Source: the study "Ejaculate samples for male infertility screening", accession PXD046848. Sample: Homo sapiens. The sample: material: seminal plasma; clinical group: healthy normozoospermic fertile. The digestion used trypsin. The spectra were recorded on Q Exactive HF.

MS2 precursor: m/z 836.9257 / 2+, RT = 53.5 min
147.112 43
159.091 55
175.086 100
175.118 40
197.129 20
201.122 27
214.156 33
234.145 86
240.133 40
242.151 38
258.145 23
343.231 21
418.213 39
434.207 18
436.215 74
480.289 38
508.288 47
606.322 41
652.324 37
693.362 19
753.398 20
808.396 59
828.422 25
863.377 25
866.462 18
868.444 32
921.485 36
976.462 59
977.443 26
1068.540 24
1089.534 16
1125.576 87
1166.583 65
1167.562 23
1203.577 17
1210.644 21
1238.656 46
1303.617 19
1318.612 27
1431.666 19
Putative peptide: QLIDNILEESDIDR
Certainty: 0.99
Alternatives: -
PTMs: none
Theoretical neutral mass: 1671.8315 Da
Cleavages seen: 8 of 13
Protein match: Calcium and integrin-binding protein 1 (CIB1, Q99828)
Organism: Homo sapiens
Observed mass: 1671.837 Da
Fragment annotation: y8 (976.462), y1 (175.118), b2 (242.151), a2 (214.156), y11 (1318.612), precursor-17^2 (828.422), y7 (863.377), b9 (1068.540), y10 (1203.577), y9 (1089.534)